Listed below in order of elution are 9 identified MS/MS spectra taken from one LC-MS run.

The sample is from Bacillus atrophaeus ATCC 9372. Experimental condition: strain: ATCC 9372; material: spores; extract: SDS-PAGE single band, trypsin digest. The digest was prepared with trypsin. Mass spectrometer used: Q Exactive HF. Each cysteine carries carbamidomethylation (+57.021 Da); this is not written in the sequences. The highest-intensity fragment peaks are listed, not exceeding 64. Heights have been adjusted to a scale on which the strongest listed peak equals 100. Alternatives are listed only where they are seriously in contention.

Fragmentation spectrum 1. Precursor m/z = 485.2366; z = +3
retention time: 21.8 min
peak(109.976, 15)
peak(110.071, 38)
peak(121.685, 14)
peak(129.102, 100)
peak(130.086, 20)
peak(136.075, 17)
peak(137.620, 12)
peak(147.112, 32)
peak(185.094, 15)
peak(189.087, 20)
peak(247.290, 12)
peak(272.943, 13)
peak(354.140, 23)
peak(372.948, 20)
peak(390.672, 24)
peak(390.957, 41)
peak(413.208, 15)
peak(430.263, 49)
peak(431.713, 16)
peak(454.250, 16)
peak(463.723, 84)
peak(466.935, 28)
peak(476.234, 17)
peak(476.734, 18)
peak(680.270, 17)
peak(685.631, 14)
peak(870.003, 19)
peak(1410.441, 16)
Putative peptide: SEHYYSEKPSVK
Confidence: 90%
Monoisotopic mass: 1452.6885 Da | Precursor error: -0.4 ppm | Matched intensity: 44% | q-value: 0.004 | Order not shown by the fragments: S1-H3, S6-K8, P9-V11
Peak identities:
y1-H2O	129.102
y4	430.263
imm. H	110.071
y1	147.112
b3	354.140
y1-NH3	130.086
a2	189.087
imm. Y	136.075
b5	680.270

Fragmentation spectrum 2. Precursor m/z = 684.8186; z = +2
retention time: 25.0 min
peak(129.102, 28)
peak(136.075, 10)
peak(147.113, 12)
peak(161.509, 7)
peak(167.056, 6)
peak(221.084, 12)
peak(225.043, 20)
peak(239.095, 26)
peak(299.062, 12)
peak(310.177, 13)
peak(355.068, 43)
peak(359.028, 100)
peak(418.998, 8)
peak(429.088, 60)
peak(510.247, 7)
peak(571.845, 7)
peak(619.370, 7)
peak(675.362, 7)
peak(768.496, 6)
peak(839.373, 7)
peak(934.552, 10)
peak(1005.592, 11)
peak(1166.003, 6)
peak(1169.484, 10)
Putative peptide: KANTDDVDEAYK
Confidence: 90%
Monoisotopic mass: 1367.6205 Da | Precursor error: +1.6 ppm | Matched intensity: 20% | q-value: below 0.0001 | Order not shown by the fragments: K1-A2, N3-D5, D6-D8, E9-A10
Peak identities:
y1-H2O	129.102
y2	310.177
y1	147.113
y10	1169.484
imm. Y	136.075
y7	839.373
y4	510.247

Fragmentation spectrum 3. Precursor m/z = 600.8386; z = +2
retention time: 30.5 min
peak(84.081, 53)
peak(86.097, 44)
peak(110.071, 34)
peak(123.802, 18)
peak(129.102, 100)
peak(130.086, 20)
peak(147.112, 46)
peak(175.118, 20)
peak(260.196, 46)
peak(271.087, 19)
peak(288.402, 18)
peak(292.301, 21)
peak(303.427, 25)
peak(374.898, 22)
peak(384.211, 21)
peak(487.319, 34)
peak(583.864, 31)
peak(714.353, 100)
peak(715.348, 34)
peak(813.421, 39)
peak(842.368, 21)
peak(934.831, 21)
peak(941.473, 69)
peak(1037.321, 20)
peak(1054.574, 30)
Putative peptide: ATRGNVDVQLK
Confidence: 90%
Monoisotopic mass: 1199.6622 Da | Precursor error: +0.3 ppm | Matched intensity: 64% | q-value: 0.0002 | Order not shown by the fragments: A1-D7
Peak identities:
y1-H2O	129.102
b7	714.353
b9	941.473
imm. K-NH3	84.081
y2	260.196
y1	147.112
imm. L/I	86.097
b8	813.421
y4	487.319
b10	1054.574
y1-NH3	130.086

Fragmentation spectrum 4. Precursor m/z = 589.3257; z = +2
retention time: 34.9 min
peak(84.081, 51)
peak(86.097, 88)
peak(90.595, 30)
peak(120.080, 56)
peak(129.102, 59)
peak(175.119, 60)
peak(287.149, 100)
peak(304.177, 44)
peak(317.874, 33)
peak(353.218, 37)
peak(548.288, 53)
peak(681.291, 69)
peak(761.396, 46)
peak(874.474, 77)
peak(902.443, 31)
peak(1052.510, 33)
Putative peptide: FRIVNASNTR
Confidence: 90%
Monoisotopic mass: 1176.6364 Da | Precursor error: +0.4 ppm | Matched intensity: 54% | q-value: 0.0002 | Order not shown by the fragments: F1-R2, V4-T9
Peak identities:
b2-NH3	287.149
imm. L/I	86.097
y8	874.474
y1	175.119
imm. F	120.080
y7	761.396
b2	304.177

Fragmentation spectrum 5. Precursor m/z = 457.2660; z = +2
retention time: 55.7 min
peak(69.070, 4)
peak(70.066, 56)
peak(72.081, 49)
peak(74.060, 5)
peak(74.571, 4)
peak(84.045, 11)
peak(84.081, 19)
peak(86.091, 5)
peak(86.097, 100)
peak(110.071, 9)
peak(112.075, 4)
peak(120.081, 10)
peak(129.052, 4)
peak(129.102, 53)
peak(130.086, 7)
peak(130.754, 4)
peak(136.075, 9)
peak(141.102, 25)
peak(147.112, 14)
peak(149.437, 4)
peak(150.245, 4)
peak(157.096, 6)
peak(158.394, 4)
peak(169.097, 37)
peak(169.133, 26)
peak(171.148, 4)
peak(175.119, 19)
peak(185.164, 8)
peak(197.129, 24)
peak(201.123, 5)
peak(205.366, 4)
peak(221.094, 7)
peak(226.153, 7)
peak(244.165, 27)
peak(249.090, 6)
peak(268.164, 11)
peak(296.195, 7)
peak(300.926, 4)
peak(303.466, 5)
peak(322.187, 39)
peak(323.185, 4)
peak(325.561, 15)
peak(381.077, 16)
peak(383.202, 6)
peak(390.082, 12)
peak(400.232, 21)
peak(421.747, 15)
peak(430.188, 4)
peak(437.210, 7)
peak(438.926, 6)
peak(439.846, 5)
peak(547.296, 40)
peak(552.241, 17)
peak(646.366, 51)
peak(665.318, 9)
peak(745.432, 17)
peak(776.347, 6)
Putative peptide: APVVFPQR
Confidence: 99%
Monoisotopic mass: 912.5181 Da | Precursor error: -0.8 ppm | Matched intensity: 42% | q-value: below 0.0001 | Order not shown by the fragments: P6-Q7
Peak identities:
imm. P	70.066
y5	646.366
imm. V	72.081
y4	547.296
b2	169.097
a2	141.102
y3	400.232
y1	175.119
y6	745.432
y7²⁺	421.747
imm. Q-NH3	84.045
b3	268.164
imm. F	120.081
internal-PVV	296.195
y3-NH3	383.202

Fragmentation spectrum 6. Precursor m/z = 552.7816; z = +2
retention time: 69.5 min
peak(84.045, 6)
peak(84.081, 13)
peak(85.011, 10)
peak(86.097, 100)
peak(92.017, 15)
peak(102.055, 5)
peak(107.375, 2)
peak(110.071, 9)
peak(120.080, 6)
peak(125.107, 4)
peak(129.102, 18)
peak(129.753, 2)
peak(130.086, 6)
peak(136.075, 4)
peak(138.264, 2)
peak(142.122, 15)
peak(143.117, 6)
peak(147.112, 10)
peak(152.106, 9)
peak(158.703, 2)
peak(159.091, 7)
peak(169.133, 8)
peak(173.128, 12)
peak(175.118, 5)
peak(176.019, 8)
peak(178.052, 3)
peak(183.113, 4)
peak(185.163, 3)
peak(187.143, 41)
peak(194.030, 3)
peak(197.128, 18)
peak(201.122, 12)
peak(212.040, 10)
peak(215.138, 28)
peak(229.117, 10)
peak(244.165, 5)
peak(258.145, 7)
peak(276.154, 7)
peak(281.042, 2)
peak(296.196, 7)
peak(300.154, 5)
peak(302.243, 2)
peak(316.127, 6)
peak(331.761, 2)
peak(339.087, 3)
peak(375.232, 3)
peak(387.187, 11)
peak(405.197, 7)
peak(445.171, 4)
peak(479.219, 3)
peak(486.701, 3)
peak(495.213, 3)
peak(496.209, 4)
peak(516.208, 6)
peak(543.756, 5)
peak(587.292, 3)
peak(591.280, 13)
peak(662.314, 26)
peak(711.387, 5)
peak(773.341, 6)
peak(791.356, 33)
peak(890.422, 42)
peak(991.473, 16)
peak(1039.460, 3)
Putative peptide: LTVEAWEEK
Confidence: 99%
Monoisotopic mass: 1103.5499 Da | Precursor error: -1.1 ppm | Matched intensity: 74% | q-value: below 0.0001 | Order not shown by the fragments: none
Peak identities:
imm. L/I	86.097
y7	890.422
a2	187.143
y6	791.356
b2	215.138
y5	662.314
b2-H2O	197.128
y1-H2O	129.102
y8	991.473
y4	591.280
imm. K-NH3	84.081
internal-TV-CO	173.128
internal-TV	201.122
y3-H2O	387.187
internal-VE	229.117
y1	147.112
y2	276.154
y3	405.197
b3-H2O	296.196
y2-H2O	258.145
imm. W	159.091
y1-NH3	130.086
y6-H2O	773.341
internal-EAWE	516.208
imm. E-H2O	84.045
internal-WE	316.127
imm. E	102.055
internal-VEA	300.154
internal-TV-H2O	183.113
internal-WEE	445.171

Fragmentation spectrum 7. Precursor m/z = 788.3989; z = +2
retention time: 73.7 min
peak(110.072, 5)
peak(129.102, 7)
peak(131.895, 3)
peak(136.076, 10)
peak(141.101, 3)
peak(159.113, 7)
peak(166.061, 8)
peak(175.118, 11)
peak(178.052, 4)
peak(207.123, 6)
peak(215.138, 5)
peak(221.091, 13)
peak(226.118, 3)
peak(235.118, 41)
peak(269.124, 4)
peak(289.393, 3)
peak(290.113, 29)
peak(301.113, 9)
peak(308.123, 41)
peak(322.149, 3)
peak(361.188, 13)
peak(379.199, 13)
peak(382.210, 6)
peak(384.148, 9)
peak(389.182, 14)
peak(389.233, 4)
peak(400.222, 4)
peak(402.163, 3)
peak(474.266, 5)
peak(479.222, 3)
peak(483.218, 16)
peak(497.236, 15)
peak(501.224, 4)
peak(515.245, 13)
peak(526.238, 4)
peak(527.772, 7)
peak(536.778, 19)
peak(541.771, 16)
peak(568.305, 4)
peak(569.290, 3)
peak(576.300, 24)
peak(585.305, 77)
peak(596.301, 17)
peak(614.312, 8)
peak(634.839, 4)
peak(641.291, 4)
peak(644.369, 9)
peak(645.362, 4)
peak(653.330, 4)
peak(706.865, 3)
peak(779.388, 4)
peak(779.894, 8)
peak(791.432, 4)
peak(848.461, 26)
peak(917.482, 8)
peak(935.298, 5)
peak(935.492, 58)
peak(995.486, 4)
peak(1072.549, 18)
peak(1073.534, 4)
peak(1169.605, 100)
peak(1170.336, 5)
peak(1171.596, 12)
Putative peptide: YGSVPHSGFGLGLER
Confidence: 99%
Monoisotopic mass: 1574.7841 Da | Precursor error: -0.6 ppm | Matched intensity: 68% | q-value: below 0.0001 | Order not shown by the fragments: G10-L11, G12-E14
Peak identities:
y11	1169.605
y11²⁺	585.305
y9	935.492
internal-PH	235.118
b3	308.123
b3-H2O	290.113
y8	848.461
y11-H2O²⁺	576.300
y10²⁺	536.778
y10	1072.549
b4-H2O	389.182
b2	221.091
y1	175.118
imm. Y	136.076
y6	644.369
y9-H2O	917.482
y10-H2O²⁺	527.772
internal-PH-CO	207.123
y4	474.266
imm. H	110.072
p-H2O²⁺	779.388
y7	791.432
internal-PHSGF	526.238
y12²⁺	634.839
y3-NH3	400.222
internal-PHS	322.149
y14²⁺	706.865

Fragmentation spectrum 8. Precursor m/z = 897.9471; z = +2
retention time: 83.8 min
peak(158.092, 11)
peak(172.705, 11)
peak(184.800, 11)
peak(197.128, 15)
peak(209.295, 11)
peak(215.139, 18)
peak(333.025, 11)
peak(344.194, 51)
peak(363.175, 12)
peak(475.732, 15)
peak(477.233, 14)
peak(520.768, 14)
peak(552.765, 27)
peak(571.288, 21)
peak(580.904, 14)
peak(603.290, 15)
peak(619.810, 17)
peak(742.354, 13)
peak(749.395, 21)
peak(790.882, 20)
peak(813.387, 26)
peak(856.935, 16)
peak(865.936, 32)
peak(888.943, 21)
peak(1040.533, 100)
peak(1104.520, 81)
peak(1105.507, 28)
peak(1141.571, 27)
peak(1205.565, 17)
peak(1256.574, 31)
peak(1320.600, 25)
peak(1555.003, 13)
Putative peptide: ITFLDTPGHAAFTTM[+15.9949]R
Confidence: 90%
Monoisotopic mass: 1793.8771 Da | Precursor error: +1.4 ppm | Matched intensity: 61% | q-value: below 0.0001 | Order not shown by the fragments: I1-T2, F3-L4, P7-G8, A11-R16
Peak identities:
y10	1104.520
b3-H2O	344.194
y10²⁺	552.765
y11-CH4SO	1141.571
y7	813.387
y12	1320.600
p-H2O²⁺	888.943
y11-CH4SO²⁺	571.288
y7-CH4SO	749.395
y14²⁺	790.882
b2	215.139
y11	1205.565
y8²⁺	475.732
y11²⁺	603.290
b2-H2O	197.128
internal-TFLD	477.233
y10-CH4SO²⁺	520.768
y6	742.354
internal-PGHA	363.175
y1-NH3	158.092

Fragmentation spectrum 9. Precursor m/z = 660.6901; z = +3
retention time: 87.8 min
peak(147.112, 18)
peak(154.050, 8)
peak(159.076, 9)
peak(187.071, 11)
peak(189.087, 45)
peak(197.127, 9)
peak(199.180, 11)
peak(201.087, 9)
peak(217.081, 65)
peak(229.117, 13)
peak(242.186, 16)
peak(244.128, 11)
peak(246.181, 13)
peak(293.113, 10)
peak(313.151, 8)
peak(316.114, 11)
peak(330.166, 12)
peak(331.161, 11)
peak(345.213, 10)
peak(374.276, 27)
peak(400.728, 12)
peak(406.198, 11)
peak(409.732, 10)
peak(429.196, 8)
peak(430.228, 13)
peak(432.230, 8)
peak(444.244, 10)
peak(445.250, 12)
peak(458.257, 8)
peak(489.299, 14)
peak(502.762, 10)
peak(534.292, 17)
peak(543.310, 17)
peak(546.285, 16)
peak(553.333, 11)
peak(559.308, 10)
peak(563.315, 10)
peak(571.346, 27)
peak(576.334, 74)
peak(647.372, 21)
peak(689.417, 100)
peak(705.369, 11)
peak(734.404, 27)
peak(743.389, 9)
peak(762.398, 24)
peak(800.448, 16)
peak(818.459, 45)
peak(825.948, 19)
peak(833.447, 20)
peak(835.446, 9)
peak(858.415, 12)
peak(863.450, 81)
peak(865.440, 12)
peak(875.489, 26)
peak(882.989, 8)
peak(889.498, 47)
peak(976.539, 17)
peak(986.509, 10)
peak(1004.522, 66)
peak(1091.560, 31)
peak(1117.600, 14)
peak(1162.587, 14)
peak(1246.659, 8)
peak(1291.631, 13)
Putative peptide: SEIKLYEIDAELSDKVK
Confidence: 99%
Monoisotopic mass: 1979.0463 Da | Precursor error: +1.1 ppm | Matched intensity: 85% | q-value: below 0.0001 | Order not shown by the fragments: S1-E2
Peak identities:
y6	689.417
b7	863.450
y5	576.334
y9	1004.522
b2	217.081
y8	889.498
y7	818.459
a2	189.087
b9	1091.560
b6	734.404
y3	374.276
b5	571.346
y14²⁺	825.948
y1	147.112
b8	976.539
internal-KLYE	534.292
y7-H2O	800.448
internal-IK	242.186
b9²⁺	546.285
b10	1162.587
y10	1117.600
y4	489.299
internal-SDKV	430.228
b11	1291.631
y2	246.181
internal-ID	229.117
b3	330.166
y8²⁺	445.250
y7-H2O²⁺	400.728
internal-LYE	406.198
internal-DA	187.071
internal-DAE	316.114
y12²⁺	705.369
internal-DK	244.128
internal-SDK	331.161
b5-H2O	553.333
y10²⁺	559.308
internal-LSDK	444.244
y9²⁺	502.762
y7²⁺	409.732
internal-YE	293.113
y9-H2O	986.509
y6²⁺	345.213
internal-AE	201.087
internal-DA-CO	159.076
internal-SDK-H2O	313.151
b4	458.257
b7²⁺	432.230
internal-EIDA	429.196
y11	1246.659